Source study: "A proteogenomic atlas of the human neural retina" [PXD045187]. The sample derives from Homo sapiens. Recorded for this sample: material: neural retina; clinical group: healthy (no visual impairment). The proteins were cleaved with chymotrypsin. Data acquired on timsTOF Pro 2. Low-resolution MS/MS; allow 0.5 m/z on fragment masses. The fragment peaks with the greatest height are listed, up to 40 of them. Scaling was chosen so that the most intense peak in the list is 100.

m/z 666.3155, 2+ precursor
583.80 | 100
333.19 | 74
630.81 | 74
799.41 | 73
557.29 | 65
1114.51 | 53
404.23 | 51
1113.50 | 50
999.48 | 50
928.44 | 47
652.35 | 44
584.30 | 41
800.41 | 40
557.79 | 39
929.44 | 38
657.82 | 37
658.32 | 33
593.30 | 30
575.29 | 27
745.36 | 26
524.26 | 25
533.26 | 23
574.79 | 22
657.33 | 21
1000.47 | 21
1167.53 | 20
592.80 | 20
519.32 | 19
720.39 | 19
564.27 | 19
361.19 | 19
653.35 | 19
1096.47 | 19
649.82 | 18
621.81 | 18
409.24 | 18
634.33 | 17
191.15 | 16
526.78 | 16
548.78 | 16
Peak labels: a2 at 191.15 | b3 at 333.19 | b4 at 404.23 | y3 at 409.24 | y4 at 524.26 | b5 at 533.26 | y9^2 at 557.29 | b10^2 at 583.80 | y10-H2O^2 at 621.81 | y10^2 at 630.81 | y5-H2O at 634.33 | y5 at 652.35 | y5 M+1 at 653.35 | precursor-H2O^2 at 657.33 | y6 at 799.41 | y6 M+1 at 800.41 | y7 at 928.44 | y8 at 999.48 | y8 M+1 at 1000.47 | y9-NH3 at 1096.47 | y9 at 1113.50
Rank 1: AFNAEFKDKDF (confidence 0.99)
Modifications: none
Error: -2.2 ppm
Share of listed intensity explained: 63%
Backbone bonds with an ion: 9 of 10
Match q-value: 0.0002
Protein match: Inorganic pyrophosphatase (PPA1, Q15181)
Observed mass: 1330.616 Da